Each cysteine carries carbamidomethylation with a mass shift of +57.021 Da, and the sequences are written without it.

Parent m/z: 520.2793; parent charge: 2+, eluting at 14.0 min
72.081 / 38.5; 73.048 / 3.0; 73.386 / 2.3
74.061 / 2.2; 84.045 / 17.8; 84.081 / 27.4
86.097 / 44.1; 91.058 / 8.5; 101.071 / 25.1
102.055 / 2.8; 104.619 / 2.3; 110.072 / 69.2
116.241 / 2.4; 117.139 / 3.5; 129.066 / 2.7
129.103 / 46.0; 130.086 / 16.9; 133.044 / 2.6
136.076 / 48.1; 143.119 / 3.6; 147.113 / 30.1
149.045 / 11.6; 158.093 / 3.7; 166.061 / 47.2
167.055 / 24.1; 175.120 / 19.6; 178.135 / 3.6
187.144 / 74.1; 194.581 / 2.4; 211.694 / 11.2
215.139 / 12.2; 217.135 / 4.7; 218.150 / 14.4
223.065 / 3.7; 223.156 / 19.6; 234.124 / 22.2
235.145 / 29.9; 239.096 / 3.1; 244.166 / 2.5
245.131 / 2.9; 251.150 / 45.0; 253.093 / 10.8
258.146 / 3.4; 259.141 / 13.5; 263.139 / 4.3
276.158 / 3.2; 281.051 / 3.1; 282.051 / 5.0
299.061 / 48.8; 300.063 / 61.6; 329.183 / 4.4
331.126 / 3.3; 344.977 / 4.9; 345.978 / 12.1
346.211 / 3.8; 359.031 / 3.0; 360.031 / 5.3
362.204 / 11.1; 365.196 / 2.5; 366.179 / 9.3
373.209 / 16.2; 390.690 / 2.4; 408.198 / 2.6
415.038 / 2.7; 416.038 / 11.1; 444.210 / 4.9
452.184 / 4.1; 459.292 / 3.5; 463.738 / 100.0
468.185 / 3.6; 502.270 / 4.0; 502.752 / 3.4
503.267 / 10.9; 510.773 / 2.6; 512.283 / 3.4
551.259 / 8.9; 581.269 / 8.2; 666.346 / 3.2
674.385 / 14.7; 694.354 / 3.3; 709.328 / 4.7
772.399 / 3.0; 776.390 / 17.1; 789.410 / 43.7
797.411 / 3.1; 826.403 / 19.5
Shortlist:
1) IHDSQLQAK [99%]
Monoisotopic mass: 1038.5458 Da; Precursor mass error: -1.7 ppm; Bonds covered: 7 of 8; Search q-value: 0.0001; Observed mass: 1038.544 Da; Order not fixed by the main ion series: S4-Q5
Fragment assignments:
m/z 84.045: imm Q-17
m/z 84.081: imm K-17
m/z 86.097: imm L/I
m/z 101.071: imm Q
m/z 110.072: imm H
m/z 129.103: y1-18
m/z 130.086: y1-17
m/z 147.113: y1
m/z 218.150: y2
m/z 223.156: a2
m/z 251.150: b2
m/z 329.183: y3-17
m/z 331.126: int(DSQ)
m/z 346.211: y3
m/z 366.179: b3
m/z 444.210: int(DSQL)
m/z 459.292: y4
m/z 463.738: y8^2+
m/z 468.185: int(HDSQ)
m/z 581.269: b5
m/z 674.385: y6
m/z 694.354: b6
m/z 789.410: y7

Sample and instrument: Sample details: organism: human gut metagenome; material: feces; clinical group: healthy; extract: protein fraction from sequential DNA/RNA/protein extraction, in-gel tryptic digest. The enzyme used for digestion was trypsin. Acquisition instrument: Q Exactive HF.